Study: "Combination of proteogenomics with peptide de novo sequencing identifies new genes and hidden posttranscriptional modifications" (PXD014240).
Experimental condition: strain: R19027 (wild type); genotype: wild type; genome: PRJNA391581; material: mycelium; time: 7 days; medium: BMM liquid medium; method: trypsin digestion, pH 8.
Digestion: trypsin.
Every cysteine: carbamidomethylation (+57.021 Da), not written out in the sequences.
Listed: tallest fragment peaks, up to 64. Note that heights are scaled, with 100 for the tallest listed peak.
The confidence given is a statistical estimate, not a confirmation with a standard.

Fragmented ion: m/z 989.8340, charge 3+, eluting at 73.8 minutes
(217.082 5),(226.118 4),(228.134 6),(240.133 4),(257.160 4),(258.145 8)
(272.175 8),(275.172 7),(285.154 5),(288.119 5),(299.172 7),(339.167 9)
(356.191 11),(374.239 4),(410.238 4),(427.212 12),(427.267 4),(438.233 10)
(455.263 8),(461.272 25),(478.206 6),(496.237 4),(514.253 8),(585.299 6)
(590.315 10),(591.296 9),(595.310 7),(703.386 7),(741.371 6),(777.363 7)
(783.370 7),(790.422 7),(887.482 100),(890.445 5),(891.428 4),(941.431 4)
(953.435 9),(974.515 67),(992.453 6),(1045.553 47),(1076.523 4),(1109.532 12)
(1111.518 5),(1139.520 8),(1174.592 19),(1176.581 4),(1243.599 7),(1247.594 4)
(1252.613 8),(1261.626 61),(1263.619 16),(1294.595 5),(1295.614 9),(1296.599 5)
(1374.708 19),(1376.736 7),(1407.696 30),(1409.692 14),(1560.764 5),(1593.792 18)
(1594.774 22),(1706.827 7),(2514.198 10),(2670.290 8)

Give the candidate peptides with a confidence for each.
ANIGVFTNPQHDLWISEASPSLESVQK (99%)

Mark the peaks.
275.17 = y2+; 374.24 = y3+; 461.27 = y4+; 590.32 = y5+; 790.42 = y7+; 887.48 = y8+; 974.52 = y9+; 1045.55 = y10+; 1174.59 = y11+; 1261.63 = y12+; 1374.71 = y13+; 890.45 = y24+++; 299.17 = b3+; 356.19 = b4+; 455.26 = b5+; 703.39 = b7+; 1407.70 = b13+; 1593.79 = b14+; 257.16 = y2-H2O+; 258.15 = y2-NH3+; 1243.60 = y12-H2O+; 339.17 = b4-NH3+; 438.23 = b5-NH3+; 585.30 = b6-NH3+; 427.27 = a5+; 217.08 = int SE; 226.12 = int PQ; 228.13 = int NI; 285.15 = int NIG; 288.12 = int SEA; 478.21 = int PQHD; 514.25 = int PSLES; 777.36 = int PQHDLW